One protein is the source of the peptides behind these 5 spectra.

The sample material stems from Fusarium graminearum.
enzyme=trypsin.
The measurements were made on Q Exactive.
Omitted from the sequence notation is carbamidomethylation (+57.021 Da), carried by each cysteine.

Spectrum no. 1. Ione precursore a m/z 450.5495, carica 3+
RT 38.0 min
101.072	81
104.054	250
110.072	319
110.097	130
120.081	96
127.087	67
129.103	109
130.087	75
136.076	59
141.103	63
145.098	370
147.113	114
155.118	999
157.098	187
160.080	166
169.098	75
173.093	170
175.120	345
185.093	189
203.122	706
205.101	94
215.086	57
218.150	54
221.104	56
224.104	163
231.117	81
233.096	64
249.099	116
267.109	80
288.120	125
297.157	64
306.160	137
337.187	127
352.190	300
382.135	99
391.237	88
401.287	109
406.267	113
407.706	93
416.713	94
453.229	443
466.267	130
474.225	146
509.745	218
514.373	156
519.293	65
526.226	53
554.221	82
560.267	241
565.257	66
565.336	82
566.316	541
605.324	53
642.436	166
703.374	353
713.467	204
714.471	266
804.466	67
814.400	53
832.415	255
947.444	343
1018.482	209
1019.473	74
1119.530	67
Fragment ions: y1 +R (175.120), y2 +M (306.160), y3 +F (453.229), y4 +L (566.316), y5 +H (703.374), y5 2+ (352.190), y6 +E (832.415), y6 2+ (416.713), y7 +D (947.444), y7 2+ (474.225), y8 +A (1018.482), y8 2+ (509.745), y9 +T (1119.530), y9 2+ (560.267), b2 +VM (231.117), y6-H2O (814.400), y6-H2O 2+ (407.706), a2 (203.122), int. TA-CO (145.098), int. TA (173.093), int. MT-CO (205.101), int. MT-H2O (215.086), int. MT (233.096), int. EH-H2O (249.099), int. EH (267.109), int. TAD (288.120), int. DEH (382.135), immonium M (104.054), immonium H (110.072), immonium F (120.081)
Candidate: VMTADEHLFMR (almost certain, 99%)

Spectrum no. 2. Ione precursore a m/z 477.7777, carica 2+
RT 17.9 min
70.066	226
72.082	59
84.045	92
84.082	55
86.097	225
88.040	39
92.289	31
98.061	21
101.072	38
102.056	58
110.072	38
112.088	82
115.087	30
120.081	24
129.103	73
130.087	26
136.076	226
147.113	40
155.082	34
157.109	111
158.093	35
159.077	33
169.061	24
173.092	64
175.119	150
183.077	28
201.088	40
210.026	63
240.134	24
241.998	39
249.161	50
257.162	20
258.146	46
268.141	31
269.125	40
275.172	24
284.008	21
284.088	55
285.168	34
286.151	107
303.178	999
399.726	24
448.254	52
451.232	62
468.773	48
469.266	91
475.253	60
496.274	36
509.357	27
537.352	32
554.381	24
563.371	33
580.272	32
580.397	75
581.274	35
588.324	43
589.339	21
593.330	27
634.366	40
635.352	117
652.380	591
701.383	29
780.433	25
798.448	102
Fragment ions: y1 +R (175.119), y2 +Q (303.178), y7 (798.448), y7 2+ (399.726), b5 (537.352), b6 +D (652.380), b7 +Q (780.433), y1-H2O (157.109), y1-NH3 (158.093), y2-H2O (285.168), y2-NH3 (286.151), b6-H2O (634.366), b6-NH3 (635.352), a5 (509.357), precursor-H2O 2+ (468.773), precursor-NH3 2+ (469.266), int. PLGID (496.274), immonium P (70.066), immonium Q-NH3 (84.045), immonium L/I (86.097), immonium D (88.040), immonium Q (101.072), immonium R-NH3 (112.088)
Candidate: RPLGIDQR (almost certain, 99%)

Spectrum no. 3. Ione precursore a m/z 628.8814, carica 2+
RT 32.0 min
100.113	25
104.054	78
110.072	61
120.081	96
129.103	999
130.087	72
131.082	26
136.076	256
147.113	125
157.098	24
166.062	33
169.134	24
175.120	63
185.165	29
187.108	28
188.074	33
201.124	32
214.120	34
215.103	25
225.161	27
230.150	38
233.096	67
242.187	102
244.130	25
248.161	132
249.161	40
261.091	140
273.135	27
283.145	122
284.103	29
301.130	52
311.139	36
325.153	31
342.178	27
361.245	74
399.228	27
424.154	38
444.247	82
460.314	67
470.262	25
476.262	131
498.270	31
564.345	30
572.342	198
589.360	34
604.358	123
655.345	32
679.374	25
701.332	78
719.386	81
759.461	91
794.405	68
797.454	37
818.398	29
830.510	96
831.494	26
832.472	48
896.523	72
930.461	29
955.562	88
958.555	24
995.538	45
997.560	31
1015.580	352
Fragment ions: y1 +K (147.113), y2 +T (248.161), y3 +L (361.245), y4 +V (460.314), y5 +E (589.360), y7 +GL (759.461), y9 +QA (958.555), y10 +G (1015.580), y11 2+ +K (572.342), b2 +LK (242.187), b8 (797.454), b8 2+ (399.228), b9 +V (896.523), y1-H2O (129.103), y1-NH3 (130.087), y2-H2O (230.150), b2-NH3 (225.161)
Candidate: LKGQAGLEVLTK (almost certain, 99%)
Further peaks fit a co-eluting peptide: MEYLDKPGFR/2 at m/z 628.31, with y1 (175.120), b2 (261.091), b3 (424.154), y4 (476.262), y5 (604.358), y6 (719.386), y7 (832.472), y8 (995.538)

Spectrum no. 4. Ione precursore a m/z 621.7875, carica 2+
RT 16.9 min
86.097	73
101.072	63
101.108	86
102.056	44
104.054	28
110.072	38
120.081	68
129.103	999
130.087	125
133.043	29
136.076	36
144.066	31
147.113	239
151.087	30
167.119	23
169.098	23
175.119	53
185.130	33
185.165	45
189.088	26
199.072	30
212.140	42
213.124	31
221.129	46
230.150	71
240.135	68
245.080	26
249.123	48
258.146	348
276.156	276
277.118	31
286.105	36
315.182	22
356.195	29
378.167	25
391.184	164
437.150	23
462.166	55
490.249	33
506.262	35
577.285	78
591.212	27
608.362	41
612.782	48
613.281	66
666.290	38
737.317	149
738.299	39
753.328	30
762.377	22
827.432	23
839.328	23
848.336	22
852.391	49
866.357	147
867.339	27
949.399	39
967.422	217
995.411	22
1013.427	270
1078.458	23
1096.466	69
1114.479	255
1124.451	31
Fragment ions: y1 +K (147.113), y2 +E (276.156), y3 +D (391.184), y4 +V (490.249), y5 +S (577.285), y6 +C (737.317), y7 +E (866.357), y8 +F (1013.427), y9 +T (1114.479), b2 +KT (230.150), b4 +FE (506.262), b5 +C (666.290), b6 +S (753.328), b7 +V (852.391), b8 +D (967.422), b9 +E (1096.466), y1-H2O (129.103), y1-NH3 (130.087), y2-H2O (258.146), y8-H2O (995.411), b2-H2O (212.140), b2-NH3 (213.124), b9-H2O (1078.458), a1 (101.108), precursor-H2O 2+ (612.782), precursor-NH3 2+ (613.281), int. TF-CO (221.129), int. DE (245.080), int. TF (249.123), int. FE (277.118), int. TFE (378.167), int. FEC (437.150), int. CSVD (462.166), immonium E (102.056), immonium F (120.081), immonium C(cam) (133.043)
Candidate: KTFECSVDEK (almost certain, 99%)

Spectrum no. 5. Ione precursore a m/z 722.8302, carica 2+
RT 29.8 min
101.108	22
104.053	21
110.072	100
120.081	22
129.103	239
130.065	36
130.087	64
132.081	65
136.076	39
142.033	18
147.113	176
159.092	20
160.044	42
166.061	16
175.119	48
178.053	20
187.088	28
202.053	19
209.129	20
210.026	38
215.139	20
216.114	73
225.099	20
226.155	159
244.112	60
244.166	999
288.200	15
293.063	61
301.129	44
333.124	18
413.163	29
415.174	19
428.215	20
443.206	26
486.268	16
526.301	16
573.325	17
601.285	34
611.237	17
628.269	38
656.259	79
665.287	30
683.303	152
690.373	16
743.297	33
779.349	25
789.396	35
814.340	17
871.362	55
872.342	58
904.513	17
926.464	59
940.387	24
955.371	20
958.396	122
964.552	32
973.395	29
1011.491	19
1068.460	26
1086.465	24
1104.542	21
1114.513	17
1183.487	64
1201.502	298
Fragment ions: y1 +K (147.113), y2 +P (244.166), y5 +TLD (573.325), y7 +SE (789.396), y8 +H (926.464), y10 +GM (1114.513), y11 2+ +S (601.285), b2 +GW (244.112), b6 (656.259), b7 +S (743.297), b8 +E (872.342), b9 +T (973.395), b10 +L (1086.465), b11 +D (1201.502), y1-H2O (129.103), y1-NH3 (130.087), y2-H2O (226.155), b9-H2O (955.371), b10-H2O (1068.460), b11-H2O (1183.487), a2 (216.114), a6 (628.269), int. TL (215.139), int. HS (225.099), int. SGMH (413.163), immonium K (101.108), immonium M (104.053), immonium H (110.072), immonium W (159.092)
Candidate: GWSGMHSETLDPK (almost certain, 99%)

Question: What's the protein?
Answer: Fe2OG dioxygenase domain-containing protein (FUG_LOCUS244972, A0A2H3FV83, Gibberella zeae).

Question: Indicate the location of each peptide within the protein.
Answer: RPLGIDQR (14-21), KTFECSVDEK (77-86), GWSGMHSETLDPK (97-109), LKGQAGLEVLTK (223-234), VMTADEHLFMR (341-351).

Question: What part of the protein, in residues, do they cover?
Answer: Sequence coverage is 15% (54 of 364 residues).